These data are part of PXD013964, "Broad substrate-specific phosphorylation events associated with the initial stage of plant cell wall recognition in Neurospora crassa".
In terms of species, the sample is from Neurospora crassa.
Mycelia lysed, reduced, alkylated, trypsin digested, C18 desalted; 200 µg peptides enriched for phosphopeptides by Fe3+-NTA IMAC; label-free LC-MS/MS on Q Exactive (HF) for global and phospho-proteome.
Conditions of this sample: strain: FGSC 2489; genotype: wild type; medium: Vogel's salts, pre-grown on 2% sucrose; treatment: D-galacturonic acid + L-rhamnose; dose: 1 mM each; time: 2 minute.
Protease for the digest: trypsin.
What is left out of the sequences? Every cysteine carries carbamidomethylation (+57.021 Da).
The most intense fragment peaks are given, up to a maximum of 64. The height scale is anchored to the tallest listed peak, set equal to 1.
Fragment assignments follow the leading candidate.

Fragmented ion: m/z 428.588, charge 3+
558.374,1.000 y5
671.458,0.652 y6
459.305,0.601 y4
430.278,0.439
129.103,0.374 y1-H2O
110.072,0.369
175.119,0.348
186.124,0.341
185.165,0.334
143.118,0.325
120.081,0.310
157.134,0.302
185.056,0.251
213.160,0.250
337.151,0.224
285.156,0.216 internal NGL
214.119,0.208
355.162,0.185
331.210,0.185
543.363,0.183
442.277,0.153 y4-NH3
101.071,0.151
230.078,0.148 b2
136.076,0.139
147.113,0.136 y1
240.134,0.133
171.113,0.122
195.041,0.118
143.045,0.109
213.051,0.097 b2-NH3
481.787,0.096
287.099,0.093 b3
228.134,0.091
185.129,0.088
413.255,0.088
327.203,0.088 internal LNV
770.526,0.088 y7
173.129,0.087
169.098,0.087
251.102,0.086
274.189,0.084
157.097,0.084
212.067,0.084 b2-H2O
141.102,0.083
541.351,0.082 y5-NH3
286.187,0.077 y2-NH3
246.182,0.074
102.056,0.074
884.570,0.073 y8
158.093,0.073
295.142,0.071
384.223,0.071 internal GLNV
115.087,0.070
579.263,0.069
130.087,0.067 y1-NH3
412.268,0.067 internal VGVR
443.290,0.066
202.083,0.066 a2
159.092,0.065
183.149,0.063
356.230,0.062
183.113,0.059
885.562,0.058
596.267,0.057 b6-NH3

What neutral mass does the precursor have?
By the relation M = (m/z − 1.00728) × 3, M is 1282.742 Da.

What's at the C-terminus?
Lysine (K)

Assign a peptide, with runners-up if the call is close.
{"DNGLNVIVGVRK": "very strong"}

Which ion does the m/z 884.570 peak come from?
Identity of m/z 884.570: y8 - the last 8 residues (NVIVGVRK), charge 1+.

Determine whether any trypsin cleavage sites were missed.
Number missed: 1, directly after R11.

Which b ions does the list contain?
b2 and b3.